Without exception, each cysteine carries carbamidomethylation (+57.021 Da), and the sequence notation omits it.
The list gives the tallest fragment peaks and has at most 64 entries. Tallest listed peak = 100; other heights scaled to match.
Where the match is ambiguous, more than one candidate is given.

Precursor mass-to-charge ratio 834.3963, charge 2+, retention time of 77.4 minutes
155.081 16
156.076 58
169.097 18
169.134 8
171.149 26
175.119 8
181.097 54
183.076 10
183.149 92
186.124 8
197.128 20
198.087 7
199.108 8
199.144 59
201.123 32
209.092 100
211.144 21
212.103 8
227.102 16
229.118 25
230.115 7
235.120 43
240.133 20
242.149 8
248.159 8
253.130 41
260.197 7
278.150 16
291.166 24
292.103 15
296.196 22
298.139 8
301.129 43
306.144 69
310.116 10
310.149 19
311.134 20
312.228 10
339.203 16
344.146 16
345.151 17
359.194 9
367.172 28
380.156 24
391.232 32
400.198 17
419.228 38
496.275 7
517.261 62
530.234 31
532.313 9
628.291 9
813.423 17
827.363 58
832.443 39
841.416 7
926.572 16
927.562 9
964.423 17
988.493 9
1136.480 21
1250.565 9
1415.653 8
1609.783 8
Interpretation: [Gln->pyro-Glu]-QPPLLGDHPAEYGGPH [99%]
Modifications: cyclisation to pyroglutamate on the N-terminus
From protein: Heterogeneous nuclear ribonucleoprotein L (HNRNPL, P14866)
Taxon: Homo sapiens
Measured neutral mass: 1666.778 Da
Peak annotations: 156.076 [y1]; 181.097 [a2]; 209.092 [b2]; 212.103 [int. GGP]; 235.120 [y2-H2O]; 253.130 [y2]; 278.150 [a3]; 298.139 [int. PAE]; 306.144 [b3]; 310.116 [int. GDH]; 310.149 [y3]; 367.172 [y4]; 391.232 [a4]; 419.228 [b4]; 496.275 [int. PLLGD]; 530.234 [y5]; 532.313 [b5]; 813.423 [a8]; 827.363 [y8]; 841.416 [b8]; 964.423 [y9]; 1136.480 [y11]; 1415.653 [b14]

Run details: The sample under study is from Homo sapiens. Fragmentation = HCD.